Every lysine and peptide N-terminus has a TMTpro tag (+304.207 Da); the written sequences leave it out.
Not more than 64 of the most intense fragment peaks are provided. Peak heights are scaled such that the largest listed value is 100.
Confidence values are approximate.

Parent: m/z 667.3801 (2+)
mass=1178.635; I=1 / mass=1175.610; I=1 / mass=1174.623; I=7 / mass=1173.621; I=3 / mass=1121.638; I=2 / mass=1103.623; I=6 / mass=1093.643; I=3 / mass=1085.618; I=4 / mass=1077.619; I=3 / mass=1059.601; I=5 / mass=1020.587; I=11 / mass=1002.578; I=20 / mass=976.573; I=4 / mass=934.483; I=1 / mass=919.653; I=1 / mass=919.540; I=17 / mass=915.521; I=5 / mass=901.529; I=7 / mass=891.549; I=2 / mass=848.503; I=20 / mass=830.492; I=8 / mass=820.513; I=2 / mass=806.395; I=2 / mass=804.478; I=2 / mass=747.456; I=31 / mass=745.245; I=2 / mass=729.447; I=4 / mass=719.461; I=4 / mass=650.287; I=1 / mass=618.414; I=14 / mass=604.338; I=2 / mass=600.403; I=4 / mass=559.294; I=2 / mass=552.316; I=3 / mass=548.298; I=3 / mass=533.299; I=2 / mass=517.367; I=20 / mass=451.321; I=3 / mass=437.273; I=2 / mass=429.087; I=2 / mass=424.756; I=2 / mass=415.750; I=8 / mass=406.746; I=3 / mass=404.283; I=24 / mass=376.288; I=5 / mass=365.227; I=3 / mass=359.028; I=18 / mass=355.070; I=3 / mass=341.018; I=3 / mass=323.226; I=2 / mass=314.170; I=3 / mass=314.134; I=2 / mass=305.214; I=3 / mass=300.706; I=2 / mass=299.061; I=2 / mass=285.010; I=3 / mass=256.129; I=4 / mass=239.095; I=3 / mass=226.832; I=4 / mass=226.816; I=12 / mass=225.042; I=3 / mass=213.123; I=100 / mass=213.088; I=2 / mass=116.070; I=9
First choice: VLTETATTPP
How sure: 0.99
PTMs: only the fixed ones
Monoisotopic mass: 1332.7461 Da
Explained intensity: 70%
Bonds covered: 9 of 9
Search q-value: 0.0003
Observed mass: 1332.746 Da
Fragment ions: 116.070 y1, 213.123 y2, 305.214 cleaved tag, 314.170 y3, 376.288 a1, 404.283 b1, 517.367 b2, 600.403 b3-H2O, 618.414 b3, 719.461 a4, 729.447 b4-H2O, 747.456 b4, 820.513 a5, 830.492 b5-H2O, 848.503 b5, 891.549 a6, 901.529 b6-H2O, 919.540 b6, 1002.578 b7-H2O, 1020.587 b7, 1093.643 a8, 1103.623 b8-H2O, 1121.638 b8

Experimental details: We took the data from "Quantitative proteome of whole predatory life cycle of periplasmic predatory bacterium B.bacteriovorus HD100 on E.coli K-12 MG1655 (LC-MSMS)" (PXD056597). The sample analysed here came from Bdellovibrio bacteriovorus HD100. Conditions of this sample: strain: HD100 and K-12 MG1655; material: cell pellet; genotype: wild type; medium: Ca/HEPES buffer. The enzyme used for digestion was trypsin. The peptides were measured on Orbitrap Fusion Lumos.